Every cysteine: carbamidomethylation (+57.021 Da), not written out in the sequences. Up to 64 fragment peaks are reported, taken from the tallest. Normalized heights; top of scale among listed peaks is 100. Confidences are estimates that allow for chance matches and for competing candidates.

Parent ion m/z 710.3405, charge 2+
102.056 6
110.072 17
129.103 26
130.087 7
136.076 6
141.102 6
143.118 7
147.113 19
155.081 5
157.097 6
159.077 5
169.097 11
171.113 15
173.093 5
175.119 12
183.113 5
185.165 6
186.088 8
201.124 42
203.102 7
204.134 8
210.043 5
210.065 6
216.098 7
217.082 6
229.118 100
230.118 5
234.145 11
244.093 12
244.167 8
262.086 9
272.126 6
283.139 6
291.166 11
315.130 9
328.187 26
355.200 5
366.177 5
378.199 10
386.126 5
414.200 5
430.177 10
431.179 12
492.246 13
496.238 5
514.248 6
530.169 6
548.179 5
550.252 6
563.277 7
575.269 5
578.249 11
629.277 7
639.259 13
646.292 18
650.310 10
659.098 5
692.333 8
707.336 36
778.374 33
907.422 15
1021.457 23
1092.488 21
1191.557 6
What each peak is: 147.113 [y_1 +K], 204.134 [y_2 +G], 291.166 [y_3 +S], 378.199 [y_4 +S], 492.246 [y_5 +N], 563.277 [y_6 +A], 650.310 [y_7 +S], 707.336 [y_8 +G], 778.374 [y_9 +A], 907.422 [y_10 +E], 1021.457 [y_11 +N], 1092.488 [y_12 +A], 1191.557 [y_13 +V], 229.118 [b_2 +VE], 328.187 [b_3 +V], 129.103 [y_1-H2O], 130.087 [y_1-NH3], 496.238 [b_5-NH3], 201.124 [a_2], 143.118 [int(VA-CO)], 159.077 [int(SA)], 171.113 [int(VA)], 186.088 [int(AN)], 216.098 [int(AGS)], 244.093 [int(NE)], 315.130 [int(ANE)], 414.200 [int(EVAN)], 102.056 [E immonium]
Best candidate: VEVANEAGSANSSGK (99%)
Modified residues: none
Elemental formula: C56H94N18O25
Theoretical neutral mass: 1418.6638 Da
Matched intensity: 64%
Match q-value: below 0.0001
Taxon: Caenorhabditis elegans
Observed mass: 1418.666 Da
Order not shown by the fragments: V1-E2

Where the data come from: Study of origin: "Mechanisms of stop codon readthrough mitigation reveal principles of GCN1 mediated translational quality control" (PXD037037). Species in the dataset: Caenorhabditis elegans and Homo sapiens. The sample was digested using trypsin. Acquired on Q Exactive HF with HCD.